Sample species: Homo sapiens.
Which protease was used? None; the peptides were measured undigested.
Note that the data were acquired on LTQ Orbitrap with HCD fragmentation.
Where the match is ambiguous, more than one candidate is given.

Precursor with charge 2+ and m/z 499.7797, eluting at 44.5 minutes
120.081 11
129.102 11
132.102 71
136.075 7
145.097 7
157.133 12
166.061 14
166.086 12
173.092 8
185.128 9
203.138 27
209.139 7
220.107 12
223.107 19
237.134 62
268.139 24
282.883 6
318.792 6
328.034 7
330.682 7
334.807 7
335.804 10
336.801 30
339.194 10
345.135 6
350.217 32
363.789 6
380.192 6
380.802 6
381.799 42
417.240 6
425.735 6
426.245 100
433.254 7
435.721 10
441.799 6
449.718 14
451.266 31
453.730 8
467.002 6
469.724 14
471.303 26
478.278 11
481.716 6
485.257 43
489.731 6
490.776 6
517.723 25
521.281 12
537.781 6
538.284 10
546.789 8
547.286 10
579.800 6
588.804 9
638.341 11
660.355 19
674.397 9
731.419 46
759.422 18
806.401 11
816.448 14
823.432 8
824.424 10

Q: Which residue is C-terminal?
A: That is phenylalanine (F).

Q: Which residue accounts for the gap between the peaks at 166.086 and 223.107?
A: The residue mass of glycine (G) is 57.021, which matches the gap of 57.021.

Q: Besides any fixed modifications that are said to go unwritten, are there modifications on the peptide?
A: Yes, modified as follows: cyclisation to pyroglutamate on the N-terminus.

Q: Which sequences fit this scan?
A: (-17.03)-QRGPVRVGF
Match probability: 99%
Other candidates: nothing close

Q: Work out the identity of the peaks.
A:
ion	m/z
imm. F	120.081
y1+	166.086
y2+	223.107
b2+	268.139
b6-NH3++	330.682
b6++	339.194
b8++	417.240
y4+	478.278
p-H2O++	490.776
b5+	521.281
b6-NH3+	660.355
y6+	674.397
y7+	731.419
b7-NH3+	759.422
b8-NH3+	816.448

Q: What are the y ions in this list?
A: y1, y2, y4, y6 and y7.

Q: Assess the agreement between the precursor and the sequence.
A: With a calculated m/z of 499.7802, the error comes to -0.9 ppm.